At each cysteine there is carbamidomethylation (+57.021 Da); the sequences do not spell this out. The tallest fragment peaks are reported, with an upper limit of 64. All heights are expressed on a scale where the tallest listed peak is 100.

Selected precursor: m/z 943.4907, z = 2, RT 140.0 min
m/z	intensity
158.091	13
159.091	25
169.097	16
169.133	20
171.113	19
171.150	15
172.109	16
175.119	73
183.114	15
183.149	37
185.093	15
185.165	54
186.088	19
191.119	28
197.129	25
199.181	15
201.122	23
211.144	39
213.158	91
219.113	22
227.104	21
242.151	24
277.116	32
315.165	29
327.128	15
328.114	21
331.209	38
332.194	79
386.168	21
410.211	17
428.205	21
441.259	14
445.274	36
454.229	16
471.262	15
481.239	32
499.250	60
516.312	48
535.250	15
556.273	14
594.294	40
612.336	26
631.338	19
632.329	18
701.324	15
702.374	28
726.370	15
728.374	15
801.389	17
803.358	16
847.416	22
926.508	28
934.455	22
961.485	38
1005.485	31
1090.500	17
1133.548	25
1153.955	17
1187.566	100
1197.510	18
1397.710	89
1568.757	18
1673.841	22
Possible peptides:
#1 LVFEPLPESLEWDGVR (prob. 90%)
Chemical formula: C88H132N20O26
Monoisotopic mass: 1884.9622 Da
Share of listed intensity explained: 36%
Bonds covered: 7 of 15
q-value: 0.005
From protein: Threonylcarbamoyl-AMP synthase (Rmet_0507, Q1LR33)
Organism: Cupriavidus metallidurans
Precursor neutral mass: 1884.967 Da
Order taken from the database: L1-V2, F3-E4, P5-L6, S9-D13, G14-V15
Ion assignments:
* 158.091 = y(1)-NH3+
* 159.091 = imm W
* 175.119 = y(1)+
* 185.165 = a(2)+
* 213.158 = b(2)+
* 331.209 = y(3)+
* 471.262 = b(4)-H2O+
* 481.239 = y(8)++
* 594.294 = y(10)++
* 961.485 = y(8)+
* 1090.500 = y(9)+
* 1187.566 = y(10)+
* 1397.710 = y(12)+
* 1673.841 = y(14)+

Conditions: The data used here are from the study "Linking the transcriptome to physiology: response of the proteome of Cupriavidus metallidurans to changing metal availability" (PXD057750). Sample organism: Cupriavidus metallidurans CH34. The sample: medium: Tris-buffered mineral salt medium with sodium gluconate. Digest: trypsin. Instrument: Orbitrap Exploris 480 (fragmentation by HCD).